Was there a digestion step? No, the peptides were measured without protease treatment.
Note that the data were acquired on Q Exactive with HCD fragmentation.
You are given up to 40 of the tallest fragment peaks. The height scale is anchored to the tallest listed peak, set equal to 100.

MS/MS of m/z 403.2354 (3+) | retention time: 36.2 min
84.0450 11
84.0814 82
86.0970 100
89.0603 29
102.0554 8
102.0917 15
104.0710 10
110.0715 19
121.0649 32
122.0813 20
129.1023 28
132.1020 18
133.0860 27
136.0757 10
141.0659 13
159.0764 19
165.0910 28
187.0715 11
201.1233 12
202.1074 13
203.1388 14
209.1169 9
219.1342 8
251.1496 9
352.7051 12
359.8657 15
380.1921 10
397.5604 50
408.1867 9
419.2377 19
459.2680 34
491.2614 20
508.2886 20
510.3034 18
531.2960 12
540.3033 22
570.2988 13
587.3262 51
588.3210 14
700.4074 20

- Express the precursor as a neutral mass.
  1206.684 Da, calculated as (m/z − 1.00728) × 3.

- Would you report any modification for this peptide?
  No.

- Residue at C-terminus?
  The residue is leucine or isoleucine (L/I).

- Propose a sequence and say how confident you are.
  KELHIQGNRL (0.99)

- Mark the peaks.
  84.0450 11 immonium E-H2O
84.0814 82 immonium K-NH3
86.0970 100 immonium L/I
89.0603 29 n/a
102.0554 8 immonium E
102.0917 15 n/a
104.0710 10 n/a
110.0715 19 immonium H
121.0649 32 b2-NH3²⁺
122.0813 20 n/a
129.1023 28 n/a
132.1020 18 y1
133.0860 27 n/a
136.0757 10 n/a
141.0659 13 n/a
159.0764 19 n/a
165.0910 28 n/a
187.0715 11 n/a
201.1233 12 n/a
202.1074 13 n/a
203.1388 14 n/a
209.1169 9 n/a
219.1342 8 n/a
251.1496 9 int LH
352.7051 12 n/a
359.8657 15 n/a
380.1921 10 int ELH
397.5604 50 p-NH3³⁺
408.1867 9 n/a
419.2377 19 y7²⁺
459.2680 34 y4
491.2614 20 b4-NH3
508.2886 20 b4
510.3034 18 n/a
531.2960 12 y9-H2O²⁺
540.3033 22 y9²⁺
570.2988 13 y5-NH3
587.3262 51 y5
588.3210 14 n/a
700.4074 20 y6

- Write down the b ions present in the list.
  b4.

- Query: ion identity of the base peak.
  Assignment for m/z 86.0970: immonium L/I, i.e. the immonium ion of leucine or isoleucine.